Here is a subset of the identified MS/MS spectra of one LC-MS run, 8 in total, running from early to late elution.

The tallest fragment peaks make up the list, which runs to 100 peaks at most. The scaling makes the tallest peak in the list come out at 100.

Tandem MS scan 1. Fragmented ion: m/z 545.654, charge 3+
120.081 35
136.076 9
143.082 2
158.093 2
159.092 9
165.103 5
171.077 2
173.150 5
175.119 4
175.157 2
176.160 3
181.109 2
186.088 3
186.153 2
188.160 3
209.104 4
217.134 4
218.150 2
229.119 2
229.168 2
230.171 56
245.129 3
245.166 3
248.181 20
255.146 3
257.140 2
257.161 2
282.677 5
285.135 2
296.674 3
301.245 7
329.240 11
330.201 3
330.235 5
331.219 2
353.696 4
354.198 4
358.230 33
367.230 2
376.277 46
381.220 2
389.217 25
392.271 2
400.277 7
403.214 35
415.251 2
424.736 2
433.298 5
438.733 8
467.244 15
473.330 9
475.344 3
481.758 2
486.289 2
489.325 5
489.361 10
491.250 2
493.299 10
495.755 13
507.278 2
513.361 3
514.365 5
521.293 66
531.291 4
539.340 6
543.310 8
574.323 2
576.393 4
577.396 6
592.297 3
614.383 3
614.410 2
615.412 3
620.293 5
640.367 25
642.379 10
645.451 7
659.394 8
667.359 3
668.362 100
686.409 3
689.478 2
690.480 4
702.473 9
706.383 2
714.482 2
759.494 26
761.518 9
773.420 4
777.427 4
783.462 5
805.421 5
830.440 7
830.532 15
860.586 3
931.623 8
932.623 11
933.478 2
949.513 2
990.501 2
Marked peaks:
- 376.28: y1 +K(+229.16)
- 489.36: y2 +L
- 645.45: y4 +VG
- 702.47: y5 +G
- 759.49: y6 +G
- 830.53: y7 +A
- 358.23: b1 +(+229.16)-Q
- 521.29: b2 +Y
- 668.36: b3 +F
- 805.42: b4 +H
- 403.21: b4(2+)
- 438.73: b5(2+) +A
- 933.48: b6 +G
- 467.24: b6(2+)
- 990.50: b7 +G
- 495.76: b7(2+)
- 330.24: a1
- 493.30: a2
- 640.37: a3
- 777.43: a4
- 181.11: HA-28 internal
- 186.09: AGG internal
- 209.10: HA internal
- 257.14: FH-28 internal
- 285.14: FH internal
- 120.08: Imm-F
- 136.08: Imm-Y
- 230.17: cleaved tag
Likeliest peptide: (+229.16)-QYFHAGGVGLK(+229.16)
Certainty: firm
Bond coverage: 9 of 10; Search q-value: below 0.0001; Order not fixed by the main ion series: V8-G9

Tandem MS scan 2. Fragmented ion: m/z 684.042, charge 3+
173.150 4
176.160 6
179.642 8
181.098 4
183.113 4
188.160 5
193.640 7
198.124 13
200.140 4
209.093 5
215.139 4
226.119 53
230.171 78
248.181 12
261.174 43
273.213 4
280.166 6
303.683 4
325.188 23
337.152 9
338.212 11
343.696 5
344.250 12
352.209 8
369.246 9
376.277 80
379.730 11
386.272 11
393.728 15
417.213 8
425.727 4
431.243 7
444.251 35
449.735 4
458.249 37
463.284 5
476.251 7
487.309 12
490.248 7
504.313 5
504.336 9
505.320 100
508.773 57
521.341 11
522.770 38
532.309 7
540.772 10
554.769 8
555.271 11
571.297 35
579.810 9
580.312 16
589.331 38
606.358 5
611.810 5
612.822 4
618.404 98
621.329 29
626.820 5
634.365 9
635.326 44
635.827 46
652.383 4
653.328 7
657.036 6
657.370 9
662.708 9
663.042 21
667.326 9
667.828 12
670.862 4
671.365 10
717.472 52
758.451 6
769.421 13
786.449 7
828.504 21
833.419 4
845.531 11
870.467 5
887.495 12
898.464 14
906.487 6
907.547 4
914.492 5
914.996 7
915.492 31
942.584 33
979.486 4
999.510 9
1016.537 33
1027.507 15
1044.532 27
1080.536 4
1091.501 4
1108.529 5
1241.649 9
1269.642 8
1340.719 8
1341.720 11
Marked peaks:
- 376.28: y1 +K(+229.16)
- 505.32: y2 +E
- 618.40: y3 +I
- 717.47: y4 +V
- 845.53: y5 +Q
- 942.58: y6 +P
- 386.27: b1 +(+229.16)-R
- 193.64: b1(2+)
- 606.36: b3 +YG
- 303.68: b3(2+)
- 352.21: b4(2+) +P
- 425.73: b5(2+) +M(+15.99)
- 979.49: b6 +E
- 490.25: b6(2+)
- 1108.53: b7 +E
- 554.77: b7(2+)
- 667.33: b9(2+) +PQ
- 487.31: y2-18
- 828.50: y5-17
- 463.28: y6-17(2+)
- 532.31: b2-17
- 589.33: b3-17
- 343.70: b4-17(2+)
- 786.45: b5-64
- 833.42: b5-17
- 417.21: b5-17(2+)
- 915.49: b6-64
- 1044.53: b7-64
- 1091.50: b7-17
- 1269.64: b9-64
- 521.34: a2
- 1080.54: a7
- 662.71: p-64(3+)
- 325.19: PQV internal
- 230.17: cleaved tag
- 555.27: b7(2+) 13C
- 667.83: b9(2+) 13C
Likeliest peptide: (+229.16)-RYGPM(+15.99)EEPQVIEK(+229.16)
Certainty: firm
Bond coverage: 11 of 12; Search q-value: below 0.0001; Order not fixed by the main ion series: Y2-G3

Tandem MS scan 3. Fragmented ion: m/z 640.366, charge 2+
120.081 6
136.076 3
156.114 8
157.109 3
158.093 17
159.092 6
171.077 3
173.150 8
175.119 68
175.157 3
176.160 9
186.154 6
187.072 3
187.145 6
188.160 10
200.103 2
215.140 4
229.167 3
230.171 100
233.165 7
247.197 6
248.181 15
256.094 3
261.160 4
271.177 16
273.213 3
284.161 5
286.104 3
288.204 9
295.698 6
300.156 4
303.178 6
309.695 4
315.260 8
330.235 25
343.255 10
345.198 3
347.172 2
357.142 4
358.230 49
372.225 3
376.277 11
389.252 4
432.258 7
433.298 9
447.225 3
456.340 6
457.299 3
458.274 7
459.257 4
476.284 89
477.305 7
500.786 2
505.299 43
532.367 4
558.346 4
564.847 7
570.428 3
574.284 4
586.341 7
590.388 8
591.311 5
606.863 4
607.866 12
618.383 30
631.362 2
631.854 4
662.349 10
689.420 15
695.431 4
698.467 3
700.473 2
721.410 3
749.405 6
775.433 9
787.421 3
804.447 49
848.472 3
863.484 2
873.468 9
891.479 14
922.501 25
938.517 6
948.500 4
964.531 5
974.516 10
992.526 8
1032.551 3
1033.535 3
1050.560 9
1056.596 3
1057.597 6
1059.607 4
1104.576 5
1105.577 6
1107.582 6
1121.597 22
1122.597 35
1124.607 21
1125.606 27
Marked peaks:
- 175.12: y1 +R
- 288.20: y2 +L
- 389.25: y3 +T
- 476.28: y4 +S
- 591.31: y5 +D
- 662.35: y6 +A
- 775.43: y7 +I
- 922.50: y8 +F
- 358.23: b1 +(+229.16)-Q
- 505.30: b2 +F
- 618.38: b3 +I
- 689.42: b4 +A
- 804.45: b5 +D
- 891.48: b6 +S
- 992.53: b7 +T
- 157.11: y1-18
- 158.09: y1-17
- 271.18: y2-17
- 372.23: y3-17
- 458.27: y4-18
- 459.26: y4-17
- 574.28: y5-17
- 787.42: b5-17
- 873.47: b6-18
- 974.52: b7-18
- 330.24: a1
- 477.31: a2
- 590.39: a3
- 863.48: a6
- 964.53: a7
- 631.36: p-18(2+)
- 631.85: p-17(2+)
- 187.07: AD internal
- 187.15: TL-28 internal
- 215.14: TL internal
- 233.17: FI-28 internal
- 261.16: FI internal
- 300.16: IAD internal
- 447.23: FIAD internal
- 120.08: Imm-F
- 230.17: cleaved tag
Likeliest peptide: (+229.16)-QFIADSTLR
Certainty: firm
Bond coverage: 8 of 8; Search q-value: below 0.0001; Order not fixed by the main ion series: none

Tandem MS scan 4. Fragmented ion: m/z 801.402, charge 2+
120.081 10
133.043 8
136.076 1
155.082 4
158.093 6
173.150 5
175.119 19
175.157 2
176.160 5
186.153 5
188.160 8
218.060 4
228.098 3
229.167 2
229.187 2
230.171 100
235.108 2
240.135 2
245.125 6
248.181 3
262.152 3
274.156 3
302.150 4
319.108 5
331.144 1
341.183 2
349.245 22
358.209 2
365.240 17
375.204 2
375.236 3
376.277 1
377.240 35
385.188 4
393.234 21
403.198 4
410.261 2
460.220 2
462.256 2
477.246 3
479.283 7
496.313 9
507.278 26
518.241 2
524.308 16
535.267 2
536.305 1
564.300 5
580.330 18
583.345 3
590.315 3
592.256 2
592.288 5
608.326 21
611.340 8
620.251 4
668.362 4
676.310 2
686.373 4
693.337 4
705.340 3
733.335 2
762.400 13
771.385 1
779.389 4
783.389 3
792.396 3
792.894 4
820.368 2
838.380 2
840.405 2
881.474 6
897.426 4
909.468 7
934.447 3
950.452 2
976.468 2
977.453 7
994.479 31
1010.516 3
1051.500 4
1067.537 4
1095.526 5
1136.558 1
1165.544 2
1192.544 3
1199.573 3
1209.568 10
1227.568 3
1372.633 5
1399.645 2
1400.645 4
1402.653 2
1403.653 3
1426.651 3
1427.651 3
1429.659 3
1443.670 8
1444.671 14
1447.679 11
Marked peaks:
- 175.12: y1 +R
- 262.15: y2 +S
- 375.24: y3 +L
- 535.27: y4 +C(+57.02)
- 592.29: y5 +G
- 693.34: y6 +T
- 840.41: y7 +F
- 897.43: y8 +G
- 994.48: y9 +P
- 1095.53: y10 +T
- 1209.57: y11 +N
- 393.23: b1 +(+229.16)-Y
- 507.28: b2 +N
- 608.33: b3 +T
- 762.40: b5 +PG
- 909.47: b6 +F
- 1010.52: b7 +T
- 1067.54: b8 +G
- 1227.57: b9 +C(+57.02)
- 158.09: y1-17
- 245.13: y2-17
- 358.21: y3-17
- 518.24: y4-17
- 676.31: y6-17
- 976.47: y9-18
- 977.45: y9-17
- 1192.54: y11-17
- 590.32: b3-18
- 365.24: a1
- 479.28: a2
- 580.33: a3
- 881.47: a6
- 1199.57: a9
- 792.40: p-18(2+)
- 792.89: p-17(2+)
- 155.08: PG internal
- 218.06: GC(+57.02) internal
- 302.15: PGF internal
- 319.11: TGC(+57.02) internal
- 331.14: GC(+57.02)L internal
- 403.20: TPGF internal
- 460.22: PGFTG internal
- 620.25: PGFTGC(+57.02) internal
- 120.08: Imm-F
- 133.04: Imm-C(cam)
- 136.08: Imm-Y
- 230.17: cleaved tag
Likeliest peptide: (+229.16)-YNTPGFTGC(+57.02)LSR
Certainty: firm
Bond coverage: 11 of 11; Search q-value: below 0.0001; Order not fixed by the main ion series: none

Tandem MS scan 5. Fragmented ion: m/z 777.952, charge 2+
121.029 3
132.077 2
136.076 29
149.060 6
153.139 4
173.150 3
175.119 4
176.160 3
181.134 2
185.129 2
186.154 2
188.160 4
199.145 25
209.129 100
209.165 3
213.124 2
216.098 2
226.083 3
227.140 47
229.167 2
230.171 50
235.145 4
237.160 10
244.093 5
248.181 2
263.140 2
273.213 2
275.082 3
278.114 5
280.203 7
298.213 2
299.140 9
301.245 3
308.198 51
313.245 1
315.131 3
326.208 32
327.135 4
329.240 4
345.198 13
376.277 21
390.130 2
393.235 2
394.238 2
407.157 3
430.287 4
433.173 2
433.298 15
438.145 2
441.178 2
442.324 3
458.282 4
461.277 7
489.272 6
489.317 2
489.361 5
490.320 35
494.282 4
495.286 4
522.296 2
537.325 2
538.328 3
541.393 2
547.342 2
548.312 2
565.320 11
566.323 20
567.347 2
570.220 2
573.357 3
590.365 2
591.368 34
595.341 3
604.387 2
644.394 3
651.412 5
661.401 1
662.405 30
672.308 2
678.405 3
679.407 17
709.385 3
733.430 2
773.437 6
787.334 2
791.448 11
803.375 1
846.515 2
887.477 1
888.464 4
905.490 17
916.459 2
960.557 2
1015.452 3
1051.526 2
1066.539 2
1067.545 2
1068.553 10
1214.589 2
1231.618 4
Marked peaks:
- 376.28: y1 +K(+229.16)
- 489.36: y2 +I
- 604.39: y3 +D
- 733.43: y4 +E
- 846.52: y5 +L
- 960.56: y6 +N
- 345.20: b1 +(+229.16)-D
- 458.28: b2 +I
- 595.34: b3 +H
- 709.39: b4 +N
- 1066.54: b7 +LED
- 430.29: a2
- 567.35: a3
- 230.17: cleaved tag
- 1067.55: b7 13C
Likeliest peptide: (+229.16)-DIHNLEDIK(+229.16)
Certainty: good
Bond coverage: 8 of 8; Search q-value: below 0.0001; Order not fixed by the main ion series: none

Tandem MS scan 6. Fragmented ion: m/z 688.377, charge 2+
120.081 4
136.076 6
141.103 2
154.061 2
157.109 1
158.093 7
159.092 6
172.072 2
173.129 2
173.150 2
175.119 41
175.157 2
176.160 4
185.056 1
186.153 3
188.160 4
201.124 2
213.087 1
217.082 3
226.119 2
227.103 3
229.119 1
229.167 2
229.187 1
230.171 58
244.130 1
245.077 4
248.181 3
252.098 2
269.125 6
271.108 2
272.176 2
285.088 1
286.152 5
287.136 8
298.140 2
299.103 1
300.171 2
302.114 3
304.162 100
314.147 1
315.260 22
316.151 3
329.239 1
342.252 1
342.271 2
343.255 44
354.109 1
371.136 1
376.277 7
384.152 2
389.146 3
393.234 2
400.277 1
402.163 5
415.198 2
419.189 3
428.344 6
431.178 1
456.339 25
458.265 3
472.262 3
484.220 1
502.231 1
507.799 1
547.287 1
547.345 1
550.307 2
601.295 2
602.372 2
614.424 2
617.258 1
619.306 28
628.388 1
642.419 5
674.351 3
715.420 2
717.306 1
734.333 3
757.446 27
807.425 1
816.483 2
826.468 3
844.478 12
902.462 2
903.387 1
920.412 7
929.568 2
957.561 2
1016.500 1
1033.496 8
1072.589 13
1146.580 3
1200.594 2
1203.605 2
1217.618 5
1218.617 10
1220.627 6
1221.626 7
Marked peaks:
- 175.12: y1 +R
- 304.16: y2 +E
- 419.19: y3 +D
- 619.31: y5 +SL
- 734.33: y6 +D
- 920.41: y7 +W
- 1033.50: y8 +I
- 343.26: b1 +(+229.16)-L
- 456.34: b2 +I
- 642.42: b3 +W
- 757.45: b4 +D
- 844.48: b5 +S
- 957.56: b6 +L
- 1072.59: b7 +D
- 157.11: y1-18
- 158.09: y1-17
- 286.15: y2-18
- 287.14: y2-17
- 402.16: y3-17
- 601.30: y5-18
- 717.31: y6-17
- 903.39: y7-17
- 826.47: b5-18
- 315.26: a1
- 428.34: a2
- 614.42: a3
- 816.48: a5
- 929.57: a6
- 173.13: SL-28 internal
- 201.12: SL internal
- 217.08: DE-28 internal
- 229.12: LD internal
- 245.08: DE internal
- 272.18: IW-28 internal
- 298.14: DSL-18 internal
- 300.17: IW internal
- 302.11: WD internal
- 316.15: DSL internal
- 371.14: WDS-18 internal
- 389.15: WDS internal
- 415.20: IWD internal
- 431.18: DSLD internal
- 502.23: IWDS internal
- 159.09: Imm-W
- 230.17: cleaved tag
Likeliest peptide: (+229.16)-LIWDSLDER
Certainty: firm
Bond coverage: 8 of 8; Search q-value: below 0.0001; Order not fixed by the main ion series: none

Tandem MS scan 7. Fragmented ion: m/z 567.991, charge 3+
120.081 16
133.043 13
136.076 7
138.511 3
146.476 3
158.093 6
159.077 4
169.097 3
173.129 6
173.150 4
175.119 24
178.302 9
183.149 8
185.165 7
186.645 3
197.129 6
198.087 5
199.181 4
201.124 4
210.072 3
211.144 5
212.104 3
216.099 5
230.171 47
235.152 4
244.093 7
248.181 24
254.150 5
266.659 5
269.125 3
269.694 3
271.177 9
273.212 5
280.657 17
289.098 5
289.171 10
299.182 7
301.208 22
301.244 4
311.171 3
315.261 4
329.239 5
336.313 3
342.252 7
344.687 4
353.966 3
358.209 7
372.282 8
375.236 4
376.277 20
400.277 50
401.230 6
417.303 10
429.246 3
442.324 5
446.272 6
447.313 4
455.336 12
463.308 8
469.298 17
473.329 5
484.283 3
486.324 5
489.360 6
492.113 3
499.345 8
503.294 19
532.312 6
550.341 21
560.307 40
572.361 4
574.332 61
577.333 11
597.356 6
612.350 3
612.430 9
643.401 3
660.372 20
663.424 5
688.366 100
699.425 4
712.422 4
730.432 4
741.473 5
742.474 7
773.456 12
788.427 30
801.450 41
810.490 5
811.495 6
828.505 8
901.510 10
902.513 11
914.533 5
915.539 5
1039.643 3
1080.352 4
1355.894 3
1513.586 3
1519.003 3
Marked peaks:
- 175.12: y1 +R
- 375.24: y3 +SL
- 446.27: y4 +A
- 503.29: y5 +G
- 574.33: y6 +A
- 788.43: y8 +VD
- 901.51: y9 +L
- 301.21: b1 +(+229.16)-A
- 400.28: b2 +V
- 560.31: b3 +C(+57.02)
- 688.37: b4 +Q
- 801.45: b5 +L
- 914.53: b6 +L
- 158.09: y1-17
- 271.18: y2-17
- 358.21: y3-17
- 429.25: y4-17
- 273.21: a1
- 372.28: a2
- 532.31: a3
- 660.37: a4
- 773.46: a5
- 159.08: AS internal
- 173.13: SL-28 internal
- 198.09: GAS-18 internal
- 201.12: SL internal
- 216.10: GAS internal
- 244.09: DAG internal
- 289.10: C(+57.02)Q internal
- 133.04: Imm-C(cam)
- 230.17: cleaved tag
- 902.51: y9 13C
- 915.54: b6 13C
Likeliest peptide: (+229.16)-AVC(+57.02)QLLVDAGASLR
Certainty: firm
Bond coverage: 11 of 13; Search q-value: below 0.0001; Order not fixed by the main ion series: V7-D8, S12-L13

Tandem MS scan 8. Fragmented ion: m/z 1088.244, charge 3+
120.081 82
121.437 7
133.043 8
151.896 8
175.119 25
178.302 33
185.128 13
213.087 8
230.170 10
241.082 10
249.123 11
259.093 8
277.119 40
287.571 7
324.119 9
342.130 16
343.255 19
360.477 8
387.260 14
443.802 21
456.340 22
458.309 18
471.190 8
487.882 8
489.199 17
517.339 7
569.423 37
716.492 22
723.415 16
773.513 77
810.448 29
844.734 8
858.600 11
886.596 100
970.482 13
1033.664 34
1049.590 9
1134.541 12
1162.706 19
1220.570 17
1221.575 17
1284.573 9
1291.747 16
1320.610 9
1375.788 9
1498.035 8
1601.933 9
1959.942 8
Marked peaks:
- 175.12: y1 +R
- 458.31: y4 +VAL
- 1284.57: y11
- 343.26: b1 +(+229.16)-I
- 456.34: b2 +L
- 569.42: b3 +I
- 716.49: b4 +F
- 773.51: b5 +G
- 886.60: b6 +L
- 1033.66: b7 +F
- 1162.71: b8 +E
- 1291.75: b9 +E
- 810.45: y8-64
- 970.48: y9-64
- 1220.57: y11-64
- 858.60: a6
- 185.13: AL internal
- 241.08: EE-18 internal
- 249.12: FE-28 internal
- 259.09: EE internal
- 277.12: FE internal
- 120.08: Imm-F
- 133.04: Imm-C(cam)
- 230.17: cleaved tag
- 1221.58: y11-64 13C
Likeliest peptide: (+229.16)-ILIFGLFEETALAAFLSYC(+57.02)PGM(+15.99)DVALR
Certainty: good
Bond coverage: 12 of 26; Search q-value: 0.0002; Order not fixed by the main ion series: T10-L16, S17-D23, V24-L26

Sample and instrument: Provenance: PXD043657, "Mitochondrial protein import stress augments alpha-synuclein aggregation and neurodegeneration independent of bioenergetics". The sample originates from Mus musculus. The sample: material: spinal cord, Triton X-100 insoluble fraction; extract: 0.5% Triton X-100 insoluble fraction. Digestion protease: trypsin. MS/MS acquired on Orbitrap Fusion Lumos.